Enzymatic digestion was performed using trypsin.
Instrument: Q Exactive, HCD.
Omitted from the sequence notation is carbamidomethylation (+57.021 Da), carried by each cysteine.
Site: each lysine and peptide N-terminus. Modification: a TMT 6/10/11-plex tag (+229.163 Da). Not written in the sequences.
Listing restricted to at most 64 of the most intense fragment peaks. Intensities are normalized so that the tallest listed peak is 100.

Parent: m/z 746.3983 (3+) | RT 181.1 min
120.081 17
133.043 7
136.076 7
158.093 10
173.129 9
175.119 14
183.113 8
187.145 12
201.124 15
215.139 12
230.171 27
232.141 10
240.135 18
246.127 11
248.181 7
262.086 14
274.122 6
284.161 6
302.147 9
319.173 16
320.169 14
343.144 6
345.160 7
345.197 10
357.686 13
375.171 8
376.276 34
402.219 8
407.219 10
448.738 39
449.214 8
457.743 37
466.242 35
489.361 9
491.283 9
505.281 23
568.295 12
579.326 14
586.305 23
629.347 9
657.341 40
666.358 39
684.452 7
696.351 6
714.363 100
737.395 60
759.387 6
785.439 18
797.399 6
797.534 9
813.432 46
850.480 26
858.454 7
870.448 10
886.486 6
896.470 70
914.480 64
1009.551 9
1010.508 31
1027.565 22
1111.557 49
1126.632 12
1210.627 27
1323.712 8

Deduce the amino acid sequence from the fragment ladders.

The precursor at m/z 746.3983 with charge 3+ has a neutral mass of 2236.173 Da.

y ladder from the C-terminus, baseline water + proton = 19.018:
y1 175.119: +156.101 = R
y2 232.141: +57.022 = G
y3 319.173: +87.032 = S
y4 466.242: +147.069 = F
y5 579.326: +113.084 = L/I
y6 666.358: +87.032 = S
y7 737.395: +71.037 = A
y8 850.480: +113.085 = L/I
y9 1010.508: +160.028 = C(+57.02)
y10 1111.557: +101.049 = T
y11 1210.627: +99.070 = V
y12 1323.712: +113.085 = L/I
Final y -> MH+: 913.47 = a gap that this step does not resolve

The b ions, taken from the N-terminus, build up from a proton (1.007):
b1 345.197: +344.190 = D with the terminal +229.16
b2 402.219: +57.022 = G
b4 586.305: +184.086 = a gap consistent with P + S
b5 657.341: +71.036 = A
b6 714.363: +57.022 = G
b7 813.432: +99.069 = V
b8 914.480: +101.048 = T
b9 1027.565: +113.085 = L/I
b10 1126.632: +99.067 = V

The steps fix DG<184.086>AGVTLVTCLASLFSGR, where a mass stands for residues that they leave open. Any L could be I.

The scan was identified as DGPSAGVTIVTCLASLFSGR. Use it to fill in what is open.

- PS: calculated 184.085, observed 184.086
Calculated mass 2236.172 Da; observed 2236.173 Da.

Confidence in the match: firm
Annotation: imm. F (120.081) | imm. C(cam) (133.043) | y1-NH3+ (158.093) | int. VT-CO (173.129) | y1+ (175.119) | int. VT-H2O (183.113) | int. TI-CO (187.145) | int. VT (201.124) | int. TI (215.139) | intact tag (230.171) | y2+ (232.141) | int. CL-CO (246.127) | int. TC (262.086) | int. CL (274.122) | y3-NH3+ (302.147) | y3+ (319.173) | int. CLA (345.160) | b1+ (345.197) | int. TCL (375.171) | b2+ (402.219) | y4-NH3+ (449.214) | y4+ (466.242) | b4-H2O+ (568.295) | y5+ (579.326) | b4+ (586.305) | a5+ (629.347) | b5+ (657.341) | y6+ (666.358) | b6-H2O+ (696.351) | b6+ (714.363) | y7+ (737.395) | a7+ (785.439) | b7+ (813.432) | y8+ (850.480) | a8+ (886.486) | b8-H2O+ (896.470) | b8+ (914.480) | b9-H2O+ (1009.551) | y9+ (1010.508) | b9+ (1027.565) | y10+ (1111.557) | b10+ (1126.632) | y11+ (1210.627) | y12+ (1323.712)